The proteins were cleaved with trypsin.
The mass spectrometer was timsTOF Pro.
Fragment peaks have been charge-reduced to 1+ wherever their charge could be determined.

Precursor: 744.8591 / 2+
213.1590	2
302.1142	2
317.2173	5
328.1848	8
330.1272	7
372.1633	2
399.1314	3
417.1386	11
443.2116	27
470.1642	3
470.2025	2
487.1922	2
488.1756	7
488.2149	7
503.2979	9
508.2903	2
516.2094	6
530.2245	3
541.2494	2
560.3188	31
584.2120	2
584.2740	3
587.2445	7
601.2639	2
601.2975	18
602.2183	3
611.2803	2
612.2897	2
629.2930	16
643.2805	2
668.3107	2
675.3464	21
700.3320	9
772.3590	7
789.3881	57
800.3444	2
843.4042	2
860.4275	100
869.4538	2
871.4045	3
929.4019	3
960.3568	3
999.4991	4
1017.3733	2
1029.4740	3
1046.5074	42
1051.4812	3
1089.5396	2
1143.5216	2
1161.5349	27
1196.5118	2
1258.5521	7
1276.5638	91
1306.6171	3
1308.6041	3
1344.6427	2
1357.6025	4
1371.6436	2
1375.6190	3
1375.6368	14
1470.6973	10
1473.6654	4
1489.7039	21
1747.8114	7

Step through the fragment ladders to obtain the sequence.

Precursor m/z 744.8591, charge 2+, neutral mass 1487.704 Da.

The y ladder begins at 19.018 (water plus a proton) and is read from the C-terminus:
y? 317.2173: +298.1995 = a gap that this step does not resolve
y? 503.2979: +186.0806 = W
y? 560.3188: +57.0209 = G
y? 675.3464: +115.0276 = D
y? 789.3881: +114.0417 = N
y? 860.4275: +71.0394 = A
y? 1046.5074: +186.0799 = W
y? 1161.5349: +115.0275 = D
y? 1276.5638: +115.0289 = D
y? 1375.6190: +99.0552 = V
Remainder from the last y ion to MH+: 113.09 = L/I

Reading from the N-terminal end, the b series starts at a proton (1.007):
b2 213.1590: +212.1517 = a gap (could be L/I + V, in either order)
b3 328.1848: +115.0258 = D
b4 443.2116: +115.0268 = D
b5 629.2930: +186.0814 = W
b6 700.3320: +71.0390 = A
b8 929.4019: +229.0699 = a gap (could be D + N, in either order)

These singly charged ions give only part of the sequence: LVDDWANDGW[gap 298.1995]. Any L could be I.

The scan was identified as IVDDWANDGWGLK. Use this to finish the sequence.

GLK accounts for the 298.1995 gap (calc. 298.200).
Total: 1487.704 Da calculated, 1487.704 Da from the precursor.

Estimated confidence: very high
Fragment matches: 317.2173 (y3+), 503.2979 (y4+), 560.3188 (y5+), 675.3464 (y6+), 789.3881 (y7+), 860.4275 (y8+), 1046.5074 (y9+), 1161.5349 (y10+), 1276.5638 (y11+), 1375.6190 (y12+), 213.1590 (b2+), 328.1848 (b3+), 443.2116 (b4+), 629.2930 (b5+), 700.3320 (b6+), 929.4019 (b8+), 772.3590 (y7-NH3+), 843.4042 (y8-NH3+), 1029.4740 (y9-NH3+), 1143.5216 (y10-H2O+), 1258.5521 (y11-H2O+), 1357.6025 (y12-H2O+), 611.2803 (b5-H2O+), 601.2975 (a5+), 302.1142 (internal-DW), 330.1272 (internal-VDD), 417.1386 (internal-DDW), 487.1922 (internal-DWAN), 488.1756 (internal-DDWA), 516.2094 (internal-VDDW)